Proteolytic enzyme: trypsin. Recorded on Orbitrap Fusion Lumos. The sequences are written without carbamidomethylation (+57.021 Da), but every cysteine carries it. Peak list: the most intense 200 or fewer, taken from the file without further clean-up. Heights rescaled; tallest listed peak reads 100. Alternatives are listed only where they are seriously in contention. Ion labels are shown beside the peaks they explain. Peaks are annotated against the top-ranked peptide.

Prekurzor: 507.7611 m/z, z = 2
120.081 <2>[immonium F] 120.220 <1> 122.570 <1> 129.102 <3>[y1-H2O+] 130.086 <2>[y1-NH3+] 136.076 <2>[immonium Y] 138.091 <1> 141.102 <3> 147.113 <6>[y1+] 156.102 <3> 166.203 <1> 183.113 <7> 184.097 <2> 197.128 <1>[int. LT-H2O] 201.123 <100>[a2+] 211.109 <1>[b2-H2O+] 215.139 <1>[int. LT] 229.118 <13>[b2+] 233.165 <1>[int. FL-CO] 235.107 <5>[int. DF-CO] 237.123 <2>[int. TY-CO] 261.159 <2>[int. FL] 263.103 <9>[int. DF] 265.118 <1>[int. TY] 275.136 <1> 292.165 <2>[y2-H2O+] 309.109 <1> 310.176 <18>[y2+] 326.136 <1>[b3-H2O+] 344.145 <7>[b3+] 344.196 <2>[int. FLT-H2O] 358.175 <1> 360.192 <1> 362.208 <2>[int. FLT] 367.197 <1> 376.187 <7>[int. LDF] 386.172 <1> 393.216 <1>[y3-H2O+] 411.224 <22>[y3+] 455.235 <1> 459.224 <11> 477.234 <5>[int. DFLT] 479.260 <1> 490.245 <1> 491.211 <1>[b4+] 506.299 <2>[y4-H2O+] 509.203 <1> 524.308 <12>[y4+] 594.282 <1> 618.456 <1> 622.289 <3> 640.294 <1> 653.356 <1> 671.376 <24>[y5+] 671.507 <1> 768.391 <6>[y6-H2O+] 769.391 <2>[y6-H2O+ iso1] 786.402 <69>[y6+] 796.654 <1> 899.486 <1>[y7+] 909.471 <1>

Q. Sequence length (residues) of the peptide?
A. A total of 8 residues.

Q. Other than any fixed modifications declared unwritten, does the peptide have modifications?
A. No, none to report.

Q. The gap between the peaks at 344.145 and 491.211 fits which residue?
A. Measured gap 147.066 versus residue mass 147.068: a match to phenylalanine (F).

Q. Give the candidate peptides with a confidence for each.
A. DLDFLTYK, near certain

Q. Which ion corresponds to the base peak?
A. For m/z 201.123, the assignment is a2+: the first 2 residues (DL), charge 1+, minus CO.

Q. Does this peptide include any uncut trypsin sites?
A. It has none.